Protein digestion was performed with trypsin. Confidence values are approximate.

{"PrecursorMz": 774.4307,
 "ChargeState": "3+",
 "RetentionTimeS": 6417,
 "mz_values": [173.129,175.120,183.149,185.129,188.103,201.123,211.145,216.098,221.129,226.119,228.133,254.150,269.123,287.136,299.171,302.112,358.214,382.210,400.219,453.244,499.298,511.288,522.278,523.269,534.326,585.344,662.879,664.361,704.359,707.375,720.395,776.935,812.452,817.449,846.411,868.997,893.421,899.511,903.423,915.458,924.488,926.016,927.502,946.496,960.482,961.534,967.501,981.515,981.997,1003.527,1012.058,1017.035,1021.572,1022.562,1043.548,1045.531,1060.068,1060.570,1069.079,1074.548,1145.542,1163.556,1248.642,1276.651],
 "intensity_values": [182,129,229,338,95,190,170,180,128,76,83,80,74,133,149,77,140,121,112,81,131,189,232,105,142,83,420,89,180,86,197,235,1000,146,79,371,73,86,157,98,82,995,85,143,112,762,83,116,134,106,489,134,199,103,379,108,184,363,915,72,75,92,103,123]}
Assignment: AINTANIALDAADRLWIPVQR
ID confidence: confident, 99%
Mods: none
Molecular formula: C103H169N31O30
Explained intensity: 63%
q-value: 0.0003
What each peak is: 812.452 (y14(2+)), 926.016 (y16(2+)), 1069.079 (y19(2+)), 961.534 (y17(2+)), 1012.058 (y18(2+)), 662.879 (y11(2+)), 868.997 (y15(2+)), 1060.570 (y19-17(2+)), 185.129 (b2), 776.935 (y13(2+)), 183.149 (int(IP-28)), 720.395 (y12(2+)), 1060.068 (y19-18(2+)), 216.098 (int(NT)), 211.145 (int(IP)), 299.171 (b3), 534.326 (y8(2+)), 287.136 (int(NTA)), 499.298 (y4), 175.120 (y1), 382.210 (b4-18), 400.219 (b4), 188.103 (int(NT-28)), 228.133 (int(IN)), 453.244 (b5-18), 269.123 (int(NTA-18))